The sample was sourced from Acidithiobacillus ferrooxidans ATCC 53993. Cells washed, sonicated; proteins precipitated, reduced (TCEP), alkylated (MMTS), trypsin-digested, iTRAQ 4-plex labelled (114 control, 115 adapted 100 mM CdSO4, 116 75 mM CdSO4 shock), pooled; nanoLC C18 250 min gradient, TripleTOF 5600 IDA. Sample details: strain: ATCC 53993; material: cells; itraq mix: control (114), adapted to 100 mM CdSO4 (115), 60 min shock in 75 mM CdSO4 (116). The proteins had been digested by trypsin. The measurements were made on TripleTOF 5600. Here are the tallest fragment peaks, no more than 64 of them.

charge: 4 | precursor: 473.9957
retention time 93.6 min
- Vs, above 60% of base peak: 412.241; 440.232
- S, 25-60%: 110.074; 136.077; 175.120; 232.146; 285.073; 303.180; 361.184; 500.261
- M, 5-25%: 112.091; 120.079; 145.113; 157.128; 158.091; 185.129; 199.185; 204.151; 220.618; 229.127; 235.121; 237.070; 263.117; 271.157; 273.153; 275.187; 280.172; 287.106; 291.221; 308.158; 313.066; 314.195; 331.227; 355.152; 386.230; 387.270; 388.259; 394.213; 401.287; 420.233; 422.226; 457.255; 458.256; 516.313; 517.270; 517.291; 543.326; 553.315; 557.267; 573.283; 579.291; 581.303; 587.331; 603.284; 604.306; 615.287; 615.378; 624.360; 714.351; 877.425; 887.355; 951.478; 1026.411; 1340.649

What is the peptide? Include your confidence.
- (+144.10)-SAHIALIC(+45.99)YVDGERR - 99%

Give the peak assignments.
y1 = 175.120, y4 = 517.291, y11 = 1340.649, b1 = 232.146, b2 = 303.180, b3 = 440.232, b4 = 553.315, b5 = 624.360, b8++ = 500.261, y1-NH3 = 158.091, y2-NH3 = 314.195, y5-NH3 = 615.287, y6-NH3 = 714.351, y7-NH3 = 877.425, y8-NH3 = 1026.411, b3-H2O = 422.226, a2 = 275.187, a3 = 412.241, int. IA = 185.129, int. C(+45.99)Y-CO = 285.073, int. C(+45.99)Y = 313.066, imm H = 110.074, imm Y = 136.077

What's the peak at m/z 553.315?
The peak at m/z 553.315 belongs to b4, i.e. the first 4 residues (SAHI), charge 1+.

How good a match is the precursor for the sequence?
A theoretical m/z of 473.9952 puts the error at +1.0 ppm.

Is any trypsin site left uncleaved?
1: after R14.

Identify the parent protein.
Large ribosomal subunit protein uL2 (rplB, B5ELY2), residues 88 to 102.